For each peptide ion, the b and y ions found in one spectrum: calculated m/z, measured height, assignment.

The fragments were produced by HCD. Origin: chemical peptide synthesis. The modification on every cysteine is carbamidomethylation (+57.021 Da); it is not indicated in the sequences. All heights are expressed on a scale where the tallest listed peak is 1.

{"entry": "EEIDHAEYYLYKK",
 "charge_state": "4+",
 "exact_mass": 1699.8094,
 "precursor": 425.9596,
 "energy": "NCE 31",
 "mz": [147.113,219.639,259.092,275.208,276.181,293.165,357.713,405.545,438.271,443.887,481.582,503.766,539.284,551.355,607.814,665.327,695.299,714.419,824.342,877.482,987.405,1006.524,1077.562],
 "intensity": [0.321,0.072,0.020,0.442,0.176,0.076,0.087,0.120,1.000,0.310,0.135,0.015,0.108,0.868,0.137,0.185,0.038,0.278,0.012,0.095,0.013,0.023,0.038],
 "ann": ["y1","y3(2+)","b2","y2","y4(2+)","y6(3+)","y5(2+)","y9(3+)","y3","y10(3+)","y11(3+)","y7(2+)","y8(2+)","y4","y9(2+)","y10(2+)","b6","y5","b7","y6","b8","y7","y8"]}

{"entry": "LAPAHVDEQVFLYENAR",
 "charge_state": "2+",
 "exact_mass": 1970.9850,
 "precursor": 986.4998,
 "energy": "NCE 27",
 "mz": [175.119,185.128,246.156,282.181,353.218,360.199,489.242,490.277,589.346,652.305,704.373,765.389,810.394,833.415,845.913,894.439,912.457,929.958,961.474,1011.526,1060.542,1139.584,1207.611,1268.627,1320.695,1383.654,1482.722,1612.801,1619.781,1690.818,1726.844,1797.881],
 "intensity": [0.022,0.014,0.010,0.024,0.022,0.047,0.057,0.104,0.131,0.086,0.031,0.059,0.238,0.030,0.024,1.000,0.126,0.088,0.029,0.064,0.044,0.050,0.025,0.070,0.023,0.215,0.136,0.006,0.044,0.019,0.002,0.003],
 "ann": ["y1","b2","y2","b3","b4","y3","y4","b5","b6","y5","b7","y6","y13(2+)","b8","y14(2+)","y15(2+)","y7","y16(2+)","b9","y8","b10","y9","b11","y10","b12","y11","y12","b14","y13","y14","b15","b16"]}

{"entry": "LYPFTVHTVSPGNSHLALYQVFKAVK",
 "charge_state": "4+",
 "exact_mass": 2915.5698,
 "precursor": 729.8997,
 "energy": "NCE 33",
 "mz": [147.113,159.113,246.181,277.155,317.218,445.313,583.850,591.333,592.382,691.450,708.922,721.392,732.736,799.441,809.459,819.509,837.970,848.464,880.815,886.496,911.468,930.012,979.547,982.572,1030.070,1095.656,1098.600,1166.693,1279.777],
 "intensity": [0.534,0.354,0.216,0.935,0.379,0.280,0.081,0.121,0.323,0.342,0.133,0.146,0.227,0.489,0.099,0.257,0.159,0.254,1.000,0.620,0.389,0.737,0.304,0.481,0.318,0.305,0.288,0.610,0.231],
 "ann": ["y1","y3(2+)","y2","b2","y3","y4","y10(2+)","y16(3+)","y5","y6","y12(2+)","b6","y20(3+)","y22(3+)","y14(2+)","y7","y15(2+)","y23(3+)","y24(3+)","y16(2+)","b17(2+)","y17(2+)","y18(2+)","y8","y19(2+)","y9","y20(2+)","y10","y11"]}

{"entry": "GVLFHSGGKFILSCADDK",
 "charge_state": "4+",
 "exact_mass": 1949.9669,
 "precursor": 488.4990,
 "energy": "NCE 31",
 "mz": [147.113,157.097,262.140,270.181,377.167,448.204,512.249,561.272,572.319,598.966,608.234,627.313,655.824,695.266,699.340,767.870,808.351,921.435,1068.503],
 "intensity": [0.368,0.403,0.665,0.032,0.156,0.238,0.413,0.111,0.036,0.225,0.331,0.033,0.047,1.000,0.504,0.373,0.845,0.261,0.153],
 "ann": ["y1","b2","y2","b3","y3","y4","y14(3+)","y15(3+)","b11(2+)","y16(3+)","y5","y11(2+)","y12(2+)","y6","y13(2+)","y14(2+)","y7","y8","y9"]}

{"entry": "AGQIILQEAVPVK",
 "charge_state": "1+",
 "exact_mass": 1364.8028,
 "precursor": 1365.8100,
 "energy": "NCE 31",
 "mz": [129.066,147.113,257.124,343.234,370.208,442.302,483.293,513.340,596.377,642.382,724.435,770.441,853.478,883.525,924.515,996.609,1023.583],
 "intensity": [0.032,0.069,0.475,0.568,0.844,0.187,0.866,0.161,0.531,0.166,0.291,0.156,0.555,0.150,1.000,0.074,0.310],
 "ann": ["b2","y1","b3","y3","b4","y4","b5","y5","b6","y6","b7","y7","b8","y8","b9","y9","b10"]}

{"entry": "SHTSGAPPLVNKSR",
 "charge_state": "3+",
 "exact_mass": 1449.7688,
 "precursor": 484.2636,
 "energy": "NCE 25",
 "mz": [225.098,319.648,326.146,368.175,455.777,504.289,541.237,563.322,603.357,613.846,638.289,716.441,813.494,848.426,910.547],
 "intensity": [0.913,0.332,0.132,0.269,1.000,0.316,0.570,0.491,0.453,0.958,0.125,0.154,0.308,0.201,0.168],
 "ann": ["b2","b7(2+)","b3","b8(2+)","y8(2+)","y4","b6","y11(2+)","y5","y12(2+)","b7","y6","y7","b9","y8"]}

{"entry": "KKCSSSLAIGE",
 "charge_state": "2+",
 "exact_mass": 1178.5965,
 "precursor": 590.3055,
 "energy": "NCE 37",
 "mz": [148.060,205.082,257.197,318.166,396.208,417.228,431.726,488.268,504.260,591.292,678.324,791.408,862.445,975.529,1032.551],
 "intensity": [0.448,0.731,0.090,0.125,0.107,0.038,0.147,0.032,0.034,0.036,0.099,0.267,1.000,0.126,0.044],
 "ann": ["y1","y2","b2","y3","b7(2+)","b3","b8(2+)","b9(2+)","b4","b5","b6","b7","b8","b9","b10"]}